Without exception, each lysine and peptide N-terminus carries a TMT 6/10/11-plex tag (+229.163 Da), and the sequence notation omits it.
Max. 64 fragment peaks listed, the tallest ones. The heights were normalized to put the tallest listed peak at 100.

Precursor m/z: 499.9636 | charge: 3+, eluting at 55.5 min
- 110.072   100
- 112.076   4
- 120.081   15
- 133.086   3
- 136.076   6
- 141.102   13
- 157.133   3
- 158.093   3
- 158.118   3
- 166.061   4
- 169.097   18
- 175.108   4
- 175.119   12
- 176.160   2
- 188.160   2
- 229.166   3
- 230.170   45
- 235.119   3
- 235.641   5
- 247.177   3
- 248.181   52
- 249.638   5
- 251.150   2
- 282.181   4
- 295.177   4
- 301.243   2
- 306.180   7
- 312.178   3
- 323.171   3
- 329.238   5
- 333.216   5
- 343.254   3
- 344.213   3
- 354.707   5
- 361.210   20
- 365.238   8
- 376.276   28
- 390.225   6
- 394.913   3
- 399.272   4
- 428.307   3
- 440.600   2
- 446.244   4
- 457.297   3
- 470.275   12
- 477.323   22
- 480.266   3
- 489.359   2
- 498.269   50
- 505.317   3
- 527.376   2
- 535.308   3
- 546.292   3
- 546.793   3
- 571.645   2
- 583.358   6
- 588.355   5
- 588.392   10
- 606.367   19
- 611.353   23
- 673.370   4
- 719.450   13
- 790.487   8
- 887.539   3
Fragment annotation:
imm H 110.072
internal-PA-CO 141.102
internal-PA 169.097
cleaved tag 230.170
b2^2 249.638
internal-HL 251.150
internal-LPA 282.181
y3-NH3^2 295.177
b3^2 306.180
a1 333.216
b4^2 354.707
b1 361.210
y1 376.276
b5^2 390.225
a2 470.275
y2 477.323
b2 498.269
a3 583.358
y3-H2O 588.355
y3 606.367
b3 611.353
y4 719.450
y5 790.487
y6 887.539
Candidate: MHLPALETK (firm)
Modifications: only the fixed ones; Molecular formula: C62[13C]8H118N14[15N]2O17S; Theoretical neutral mass: 1496.8791 Da; Precursor mass error: -6.7 ppm; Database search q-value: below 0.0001; Order not fixed by the main ion series: none

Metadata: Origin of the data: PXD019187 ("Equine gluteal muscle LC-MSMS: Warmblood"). Sample species: Equus caballus. Sample details: strain: Warmblood; material: gluteus medius muscle; mixed groups: myofibrillar myopathy and control horses in one TMT10 set; extract: RIPA buffer protein extract, tryptic peptides. Proteolysis: trypsin. Acquisition was done on Q Exactive HF.